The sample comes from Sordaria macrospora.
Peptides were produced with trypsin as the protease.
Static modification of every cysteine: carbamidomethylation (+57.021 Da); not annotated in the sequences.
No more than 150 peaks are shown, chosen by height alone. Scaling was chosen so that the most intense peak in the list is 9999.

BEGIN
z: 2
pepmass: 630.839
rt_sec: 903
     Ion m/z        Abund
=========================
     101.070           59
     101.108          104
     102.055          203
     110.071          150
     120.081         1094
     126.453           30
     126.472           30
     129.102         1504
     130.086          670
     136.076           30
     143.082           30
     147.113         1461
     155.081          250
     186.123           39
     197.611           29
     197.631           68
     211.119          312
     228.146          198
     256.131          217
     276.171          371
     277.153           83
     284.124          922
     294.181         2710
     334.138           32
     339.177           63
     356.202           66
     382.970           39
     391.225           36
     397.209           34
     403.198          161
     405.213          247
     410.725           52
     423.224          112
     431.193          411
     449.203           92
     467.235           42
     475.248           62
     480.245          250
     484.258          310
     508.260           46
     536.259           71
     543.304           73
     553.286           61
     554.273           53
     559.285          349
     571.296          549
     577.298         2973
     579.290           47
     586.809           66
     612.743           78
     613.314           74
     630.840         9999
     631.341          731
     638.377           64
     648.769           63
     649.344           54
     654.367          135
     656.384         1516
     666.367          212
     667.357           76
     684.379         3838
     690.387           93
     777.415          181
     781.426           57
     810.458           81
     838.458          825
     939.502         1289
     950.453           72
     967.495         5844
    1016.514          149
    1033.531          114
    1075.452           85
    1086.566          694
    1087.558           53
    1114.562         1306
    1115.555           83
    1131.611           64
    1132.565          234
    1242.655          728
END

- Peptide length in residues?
  The peptide is 11 residues long.

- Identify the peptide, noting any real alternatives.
  ARQQSLPGEFK
Assignment confidence: firm

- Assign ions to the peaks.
  101.070	immonium Q
101.108	immonium K
102.055	immonium E
120.081	immonium F
129.102	y(1)-18
130.086	y(1)-17
147.113	y(1)
155.081	internal PG
211.119	b(2)-17
228.146	b(2)
276.171	y(2)-18
277.153	y(2)-17
284.124	internal PGE
294.181	y(2)
334.138	internal GEF
339.177	b(3)-17
356.202	b(3)
397.209	internal LPGE
405.213	y(3)-18
410.725	b(8)-18^2
423.224	y(3)
431.193	internal PGEF
467.235	b(4)-17
475.248	b(9)-18^2
480.245	y(4)
484.258	b(4)
508.260	y(9)-18^2
553.286	b(5)-18
554.273	b(5)-17
559.285	y(5)-18
571.296	b(5)
577.298	y(5)
586.809	y(10)-17^2
630.840	precursor^2
631.341	precursor^2 isotope
656.384	a(6)
666.367	b(6)-18
667.357	b(6)-17
684.379	b(6)
690.387	y(6)
777.415	y(7)
781.426	b(7)
810.458	a(8)
838.458	b(8)
939.502	a(9)
967.495	b(9)
1016.514	y(9)-17
1033.531	y(9)
1086.566	a(10)
1114.562	b(10)